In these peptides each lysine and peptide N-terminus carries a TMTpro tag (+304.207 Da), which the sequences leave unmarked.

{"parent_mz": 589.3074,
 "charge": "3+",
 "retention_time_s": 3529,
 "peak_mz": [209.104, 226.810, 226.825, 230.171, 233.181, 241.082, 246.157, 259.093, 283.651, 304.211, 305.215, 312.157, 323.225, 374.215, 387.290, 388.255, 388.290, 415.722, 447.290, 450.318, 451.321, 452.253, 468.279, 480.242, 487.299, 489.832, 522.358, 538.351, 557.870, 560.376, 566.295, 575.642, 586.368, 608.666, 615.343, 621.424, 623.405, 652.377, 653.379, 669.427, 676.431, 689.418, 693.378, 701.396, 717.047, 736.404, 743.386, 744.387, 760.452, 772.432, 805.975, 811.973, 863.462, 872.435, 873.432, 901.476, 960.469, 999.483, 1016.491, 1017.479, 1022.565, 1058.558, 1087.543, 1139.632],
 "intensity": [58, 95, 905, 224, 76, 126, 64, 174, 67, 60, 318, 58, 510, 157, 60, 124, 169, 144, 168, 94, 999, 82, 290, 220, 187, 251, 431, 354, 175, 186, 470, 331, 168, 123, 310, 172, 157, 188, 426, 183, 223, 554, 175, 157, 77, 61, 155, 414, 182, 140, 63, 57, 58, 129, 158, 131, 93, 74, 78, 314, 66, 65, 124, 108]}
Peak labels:
- b2, 566.30
- tag ion, 305.22
- y4, 487.30
- y5, 586.37
- y6, 701.40
- y3, 374.22
- y7, 772.43
- y8, 901.48
- y10, 1087.54
- b1, 452.25
- y2, 246.16
- b4, 736.40
Candidate sequences:
#1 M[+15.9949]NLGEEADVLQAR (0.90)
Chemical formula: C67[13C]7H125N19[15N]2O26S | Calculated monoisotopic mass: 1764.9001 Da | Precursor error: +0.2 ppm | Bonds covered: 11 of 12 | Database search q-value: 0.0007 | Protein match: Putative outer membrane protein (Bd3059, Q6MIT9) | Measured neutral mass: 1764.900 Da

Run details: The sample derives from Bdellovibrio bacteriovorus HD100. Sample conditions: strain: HD100 and K-12 MG1655; material: cell pellet; genotype: wild type; medium: Ca/HEPES buffer. Enzymatic digestion was performed using trypsin. Mass spectrometer used: Orbitrap Fusion Lumos.